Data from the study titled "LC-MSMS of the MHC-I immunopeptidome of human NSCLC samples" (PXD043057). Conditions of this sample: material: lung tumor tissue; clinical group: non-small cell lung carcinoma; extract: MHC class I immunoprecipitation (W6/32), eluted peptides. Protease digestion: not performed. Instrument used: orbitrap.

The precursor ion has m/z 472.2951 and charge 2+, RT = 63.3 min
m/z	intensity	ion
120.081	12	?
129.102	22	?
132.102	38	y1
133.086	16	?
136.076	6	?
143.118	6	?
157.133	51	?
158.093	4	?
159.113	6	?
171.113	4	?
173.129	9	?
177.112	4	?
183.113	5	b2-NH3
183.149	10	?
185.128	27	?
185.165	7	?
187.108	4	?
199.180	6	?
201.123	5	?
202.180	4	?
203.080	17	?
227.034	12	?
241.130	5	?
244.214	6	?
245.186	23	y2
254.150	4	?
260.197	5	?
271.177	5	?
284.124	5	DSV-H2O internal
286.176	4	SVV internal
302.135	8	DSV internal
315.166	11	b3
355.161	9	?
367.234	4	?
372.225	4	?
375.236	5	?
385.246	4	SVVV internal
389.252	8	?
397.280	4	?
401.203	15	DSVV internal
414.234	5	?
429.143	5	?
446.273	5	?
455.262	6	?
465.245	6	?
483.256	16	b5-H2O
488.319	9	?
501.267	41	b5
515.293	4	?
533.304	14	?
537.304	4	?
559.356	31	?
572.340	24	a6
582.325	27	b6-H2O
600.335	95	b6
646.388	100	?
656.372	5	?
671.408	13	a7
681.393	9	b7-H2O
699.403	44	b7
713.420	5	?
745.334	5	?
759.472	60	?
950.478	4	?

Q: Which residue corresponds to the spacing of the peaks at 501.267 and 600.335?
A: That is a gap of 99.068, so it matches valine (V) (residue mass 99.068).

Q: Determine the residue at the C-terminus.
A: Leucine or isoleucine [L/I].

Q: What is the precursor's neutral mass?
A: With 1.00728 as the proton mass, (m/z − 1.00728) × 2 = 942.576 Da.

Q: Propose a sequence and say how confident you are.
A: KADSVVVLL (prob. 0.98)